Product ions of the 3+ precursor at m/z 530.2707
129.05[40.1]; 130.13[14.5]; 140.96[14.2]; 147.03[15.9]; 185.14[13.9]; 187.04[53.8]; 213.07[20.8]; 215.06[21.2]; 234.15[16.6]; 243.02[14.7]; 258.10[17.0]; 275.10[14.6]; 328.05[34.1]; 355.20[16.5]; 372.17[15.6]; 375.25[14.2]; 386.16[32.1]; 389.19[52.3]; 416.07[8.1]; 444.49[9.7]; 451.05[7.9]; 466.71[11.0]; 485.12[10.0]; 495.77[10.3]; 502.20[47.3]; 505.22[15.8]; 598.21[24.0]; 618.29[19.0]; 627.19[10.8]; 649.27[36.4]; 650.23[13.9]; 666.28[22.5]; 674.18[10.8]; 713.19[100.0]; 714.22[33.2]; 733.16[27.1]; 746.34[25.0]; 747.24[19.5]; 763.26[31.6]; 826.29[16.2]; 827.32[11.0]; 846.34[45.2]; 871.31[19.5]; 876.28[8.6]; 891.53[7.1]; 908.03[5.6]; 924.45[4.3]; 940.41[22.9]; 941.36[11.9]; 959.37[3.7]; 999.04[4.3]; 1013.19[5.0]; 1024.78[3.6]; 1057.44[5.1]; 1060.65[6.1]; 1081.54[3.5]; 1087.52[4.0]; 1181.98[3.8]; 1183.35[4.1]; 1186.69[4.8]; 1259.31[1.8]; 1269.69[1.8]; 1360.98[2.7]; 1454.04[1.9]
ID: KADAPDDLNFLNQK (prob. 99%)
Mods: none; Elemental formula: C69H109N19O24; Theoretical neutral mass: 1587.7893 Da; Bonds covered: 9 of 13; From protein: Eukaryotic translation initiation factor 2 subunit 2 (eif2s2.S, Q3KQE0); Residues: 65-78; Order not shown by the fragments: K1-A4, P5-D6
Identified fragments:
129.05: y1-18
147.03: y1
258.10: y2-17
275.10: y2
372.17: y3-17
386.16: b4
389.19: y3
485.12: y4-17
502.20: y4
598.21: b6
649.27: y5
650.23: y5 isotope
713.19: b7
714.22: b7 isotope
746.34: y6-17
763.26: y6
826.29: b8
827.32: b8 isotope
876.28: y7
940.41: b9
941.36: b9 isotope
1087.52: b10

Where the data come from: The sample was obtained from Xenopus laevis. Sample conditions: material: egg extract; extract: biotinylated H3.3 N-terminal tail peptide pull-down, streptavidin beads. Proteolytic enzyme: trypsin. Recorded with HCD fragmentation (instrument: Orbitrap Fusion). Fragment tolerance: 0.5 m/z.